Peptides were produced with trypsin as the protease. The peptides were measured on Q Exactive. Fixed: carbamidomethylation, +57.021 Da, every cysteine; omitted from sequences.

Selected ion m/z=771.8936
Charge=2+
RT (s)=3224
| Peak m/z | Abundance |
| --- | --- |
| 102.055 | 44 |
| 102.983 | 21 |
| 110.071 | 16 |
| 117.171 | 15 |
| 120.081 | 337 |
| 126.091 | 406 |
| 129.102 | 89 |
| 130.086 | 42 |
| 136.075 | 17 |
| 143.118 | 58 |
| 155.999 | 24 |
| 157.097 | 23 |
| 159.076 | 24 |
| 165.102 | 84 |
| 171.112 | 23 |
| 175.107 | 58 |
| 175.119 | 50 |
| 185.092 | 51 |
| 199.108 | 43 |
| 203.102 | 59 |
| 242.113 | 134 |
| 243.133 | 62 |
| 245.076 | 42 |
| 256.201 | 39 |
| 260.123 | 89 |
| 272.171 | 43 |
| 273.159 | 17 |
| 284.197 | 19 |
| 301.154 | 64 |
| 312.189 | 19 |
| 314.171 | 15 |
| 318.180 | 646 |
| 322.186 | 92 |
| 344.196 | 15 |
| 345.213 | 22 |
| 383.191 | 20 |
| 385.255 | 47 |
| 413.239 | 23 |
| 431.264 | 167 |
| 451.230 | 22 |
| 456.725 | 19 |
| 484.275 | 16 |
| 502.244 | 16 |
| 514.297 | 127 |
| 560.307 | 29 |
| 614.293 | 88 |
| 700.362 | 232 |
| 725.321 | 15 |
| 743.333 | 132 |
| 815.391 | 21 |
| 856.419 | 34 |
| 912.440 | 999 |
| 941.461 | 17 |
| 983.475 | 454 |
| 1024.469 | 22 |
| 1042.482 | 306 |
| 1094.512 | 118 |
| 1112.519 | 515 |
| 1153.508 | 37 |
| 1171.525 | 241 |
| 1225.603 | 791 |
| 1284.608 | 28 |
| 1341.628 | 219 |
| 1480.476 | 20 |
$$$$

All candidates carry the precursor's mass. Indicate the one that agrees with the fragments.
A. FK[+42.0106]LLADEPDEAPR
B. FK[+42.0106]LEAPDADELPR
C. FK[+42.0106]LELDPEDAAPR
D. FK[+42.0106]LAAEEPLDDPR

Final answer: B, FK[+42.0106]LEAPDADELPR.

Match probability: 99%
Peaks accounted for: 175.119 y(1) +R; 272.171 y(2) +P; 385.255 y(3) +L; 514.297 y(4) +E; 700.362 y(6) +AD; 815.391 y(7) +D; 912.440 y(8) +P; 456.725 y(8)++; 983.475 y(9) +A; 1112.519 y(10) +E; 1225.603 y(11) +L; 318.180 b(2) +FK[+42.0106]; 431.264 b(3) +L; 560.307 b(4) +E; 1094.512 y(10)-H2O; 301.154 b(2)-NH3; 243.133 LE internal; 245.076 DE internal; 256.201 K[+42.0106]L-CO internal; 284.197 K[+42.0106]L internal; 314.171 LEA internal; 413.239 K[+42.0106]LE internal; 484.275 K[+42.0106]LEA internal; 102.055 immonium E; 120.081 immonium F; 126.091 immonium K(ac)-NH3; 143.118 immonium K(ac)
Another precursor seems to contribute: TTGLEEGIEYEFR, charge 2, m/z 772.36; its peaks: 203.102 b(2); 260.123 b(3); 322.186 y(2); 451.230 y(3); 614.293 y(4); 743.333 y(5); 856.419 y(6); 1042.482 y(8); 1171.525 y(9); 1284.608 y(10); 1341.628 y(11)